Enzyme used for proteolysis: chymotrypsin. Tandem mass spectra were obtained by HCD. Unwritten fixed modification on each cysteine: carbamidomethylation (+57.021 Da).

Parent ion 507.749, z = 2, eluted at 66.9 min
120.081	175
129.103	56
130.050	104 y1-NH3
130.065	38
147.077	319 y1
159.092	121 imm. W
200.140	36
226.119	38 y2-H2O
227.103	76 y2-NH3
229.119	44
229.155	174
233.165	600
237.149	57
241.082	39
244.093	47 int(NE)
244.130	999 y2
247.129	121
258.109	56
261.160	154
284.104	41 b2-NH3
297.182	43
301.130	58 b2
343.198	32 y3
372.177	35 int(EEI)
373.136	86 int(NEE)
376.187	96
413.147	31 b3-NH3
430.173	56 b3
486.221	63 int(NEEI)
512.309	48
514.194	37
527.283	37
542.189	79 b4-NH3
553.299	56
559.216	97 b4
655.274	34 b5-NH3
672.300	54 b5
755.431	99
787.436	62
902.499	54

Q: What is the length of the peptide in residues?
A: Length: 8 residues.

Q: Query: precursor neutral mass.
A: Applying (m/z − 1.00728) × 2 yields 1013.483 Da.

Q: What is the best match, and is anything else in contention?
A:
1. WNEEIVPQ | very high, 99%

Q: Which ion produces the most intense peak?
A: Peak at m/z 244.130, assigned y2: the last 2 residues (PQ), charge 1+.

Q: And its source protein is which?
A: Phosphoglycerate mutase 2 (PGAM2, P15259), residues 167 to 174 (other genes whose proteins hold it: 2).